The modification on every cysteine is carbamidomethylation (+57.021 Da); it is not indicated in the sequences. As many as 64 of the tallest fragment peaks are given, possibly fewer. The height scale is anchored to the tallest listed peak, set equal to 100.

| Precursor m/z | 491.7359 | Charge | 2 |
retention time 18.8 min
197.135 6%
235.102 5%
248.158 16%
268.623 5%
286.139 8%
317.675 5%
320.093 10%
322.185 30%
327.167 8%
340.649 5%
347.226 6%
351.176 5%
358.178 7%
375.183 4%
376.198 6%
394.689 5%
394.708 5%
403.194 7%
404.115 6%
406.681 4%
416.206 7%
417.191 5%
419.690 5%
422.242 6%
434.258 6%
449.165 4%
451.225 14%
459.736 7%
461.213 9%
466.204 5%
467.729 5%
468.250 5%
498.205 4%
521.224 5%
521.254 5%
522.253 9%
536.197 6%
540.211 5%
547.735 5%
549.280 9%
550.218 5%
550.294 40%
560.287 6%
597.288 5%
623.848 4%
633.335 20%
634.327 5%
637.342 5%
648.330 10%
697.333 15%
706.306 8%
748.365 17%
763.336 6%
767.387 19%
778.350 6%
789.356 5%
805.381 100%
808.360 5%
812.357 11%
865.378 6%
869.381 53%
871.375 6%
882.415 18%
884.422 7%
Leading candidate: IGDM[Oxidation]VEFR (0.99)
PTMs: oxidation on M4
Molecular formula: C42H67N11O14S
Calculated monoisotopic mass: 981.4590 Da
Error: -1.7 ppm
Intensity explained: 50%
Backbone bonds with an ion: 7 of 7
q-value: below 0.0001
Protein match: NADH-cytochrome b5 reductase 1 (Cyb5r1, Q9DB73)
Taxon: Mus musculus
Precursor neutral mass: 981.457 Da
Residues whose order the peaks leave open: none
Peak annotations:
197.135 6% [none]
235.102 5% [none]
248.158 16% [none]
268.623 5% [none]
286.139 8% [b3+]
317.675 5% [none]
320.093 10% [none]
322.185 30% [y2+]
327.167 8% [none]
340.649 5% [none]
347.226 6% [none]
351.176 5% [none]
358.178 7% [none]
375.183 4% [none]
376.198 6% [none]
394.689 5% [none]
394.708 5% [none]
403.194 7% [none]
404.115 6% [none]
406.681 4% [y6++]
416.206 7% [none]
417.191 5% [none]
419.690 5% [none]
422.242 6% [none]
434.258 6% [none]
449.165 4% [none]
451.225 14% [y3+]
459.736 7% [p-CH4SO++]
461.213 9% [none]
466.204 5% [none]
467.729 5% [none]
468.250 5% [none]
498.205 4% [none]
521.224 5% [none]
521.254 5% [none]
522.253 9% [none]
536.197 6% [none]
540.211 5% [none]
547.735 5% [none]
549.280 9% [none]
550.218 5% [none]
550.294 40% [y4+]
560.287 6% [none]
597.288 5% [b6-CH4SO+]
623.848 4% [none]
633.335 20% [y5-CH4SO+]
634.327 5% [none]
637.342 5% [none]
648.330 10% [none]
697.333 15% [y5+]
706.306 8% [none]
748.365 17% [y6-CH4SO+]
763.336 6% [none]
767.387 19% [none]
778.350 6% [none]
789.356 5% [none]
805.381 100% [y7-CH4SO+]
808.360 5% [b7+]
812.357 11% [y6+]
865.378 6% [none]
869.381 53% [y7+]
871.375 6% [none]
882.415 18% [none]
884.422 7% [none]

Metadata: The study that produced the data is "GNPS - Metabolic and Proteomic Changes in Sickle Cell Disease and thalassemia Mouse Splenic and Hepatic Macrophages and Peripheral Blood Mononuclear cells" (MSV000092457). Sampled organism(s): Mus musculus. The study asks how macrophage metabolism and proteome are reprogrammed in two mouse models of beta-globin disorders: Berkeley sickle cell mice (Berk-ss) and beta-thalassemia mice (Hbbth3/+). Both are compared with background C57BL6/J mice. Spleen macrophages, liver macrophages and peripheral blood mononuclear cells were profiled by metabolomics and proteomics. Recorded for this sample: material: spleen macrophages; health: beta-thalassemia; genotype: Hbbth3/+ (heterozygous beta1/beta2 globin deletion). Enzyme used for proteolysis: trypsin. Mass spectrometer: timsTOF Pro 2.